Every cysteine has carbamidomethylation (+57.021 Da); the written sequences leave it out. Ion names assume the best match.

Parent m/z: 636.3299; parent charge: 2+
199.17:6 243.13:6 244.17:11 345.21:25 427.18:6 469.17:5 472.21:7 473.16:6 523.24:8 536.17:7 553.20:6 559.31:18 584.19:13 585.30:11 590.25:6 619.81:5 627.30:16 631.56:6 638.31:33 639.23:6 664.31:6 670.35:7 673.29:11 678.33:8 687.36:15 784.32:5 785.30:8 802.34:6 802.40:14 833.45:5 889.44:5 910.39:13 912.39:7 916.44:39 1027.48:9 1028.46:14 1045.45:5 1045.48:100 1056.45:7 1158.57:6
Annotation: 244.17 = y2 +PK | 345.21 = y3 +T | 559.31 = y5 +DV | 687.36 = y6 +Q | 802.40 = y7 +D | 916.44 = y8 +N | 1045.48 = y9 +E | 523.24 = y9²⁺ | 1158.57 = y10 +I | 585.30 = b5 | 670.35 = y6-NH3 | 1027.48 = y9-H2O | 1028.46 = y9-NH3 | 243.13 = int. IE | 472.21 = int. IEND | 473.16 = int. NDQD
Matches:
* LIENDQDVTPK, 99%
Cleavages seen: 8 of 10 | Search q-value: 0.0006 | Order not shown by the fragments: D7-V8, P10-K11

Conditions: organism=Adineta vaga. Proteins were cut into peptides with trypsin. Tandem mass spectra were obtained on timsTOF Pro.